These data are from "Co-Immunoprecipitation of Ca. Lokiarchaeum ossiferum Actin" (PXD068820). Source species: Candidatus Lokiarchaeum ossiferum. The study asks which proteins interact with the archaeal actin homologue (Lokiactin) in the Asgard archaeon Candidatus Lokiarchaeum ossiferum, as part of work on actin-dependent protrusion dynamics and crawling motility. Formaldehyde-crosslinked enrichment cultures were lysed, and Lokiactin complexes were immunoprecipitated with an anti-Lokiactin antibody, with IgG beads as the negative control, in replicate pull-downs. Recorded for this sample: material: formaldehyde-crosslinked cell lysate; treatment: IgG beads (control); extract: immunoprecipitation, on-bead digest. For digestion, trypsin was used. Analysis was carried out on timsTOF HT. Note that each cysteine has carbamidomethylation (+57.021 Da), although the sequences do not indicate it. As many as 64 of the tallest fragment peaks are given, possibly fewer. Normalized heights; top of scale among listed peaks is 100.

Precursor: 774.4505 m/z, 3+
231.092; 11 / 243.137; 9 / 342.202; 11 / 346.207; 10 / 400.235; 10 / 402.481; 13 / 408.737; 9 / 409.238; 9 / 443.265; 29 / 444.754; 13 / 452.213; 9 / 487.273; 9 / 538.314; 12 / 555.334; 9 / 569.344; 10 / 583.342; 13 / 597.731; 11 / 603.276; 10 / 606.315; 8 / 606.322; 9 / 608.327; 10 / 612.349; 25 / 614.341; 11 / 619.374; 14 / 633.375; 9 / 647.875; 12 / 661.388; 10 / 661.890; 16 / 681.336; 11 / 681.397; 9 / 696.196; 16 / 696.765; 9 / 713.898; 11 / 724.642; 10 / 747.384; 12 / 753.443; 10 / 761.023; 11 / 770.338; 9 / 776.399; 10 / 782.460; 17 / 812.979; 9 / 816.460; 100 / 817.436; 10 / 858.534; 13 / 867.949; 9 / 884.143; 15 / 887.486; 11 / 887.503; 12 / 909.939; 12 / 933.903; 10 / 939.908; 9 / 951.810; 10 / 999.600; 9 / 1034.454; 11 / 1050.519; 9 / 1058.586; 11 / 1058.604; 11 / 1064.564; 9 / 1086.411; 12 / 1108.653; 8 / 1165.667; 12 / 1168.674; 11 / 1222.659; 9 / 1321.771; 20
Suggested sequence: KFPNPVVLVGGGVGIAPIYPQAK, probability 99%
Mods: none
Molecular formula: C111H177N27O27
Calculated monoisotopic mass: 2320.3307 Da
Precursor mass error: -0.5 ppm
Share of listed intensity explained: 37%
Bond coverage: 12 of 22
Organism: Candidatus Lokiarchaeum
Stretches of unproven order: K1-N4, P5-V6, V9-G11, V13-G14, P17-I18, Q21-K23
Explained peaks: {"b6 2+": 342.20, "y3": 346.21, "y7 2+": 408.74, "y4": 443.27, "b4": 487.27, "b12 2+": 583.34, "y5": 606.32, "b14 2+": 661.39, "b14 2+ isotope": 661.89, "y15 2+": 713.90, "b16 2+": 753.44, "b7": 782.46, "y7": 816.46, "y8": 887.50, "b11": 1108.65, "b12": 1165.67, "b14": 1321.77}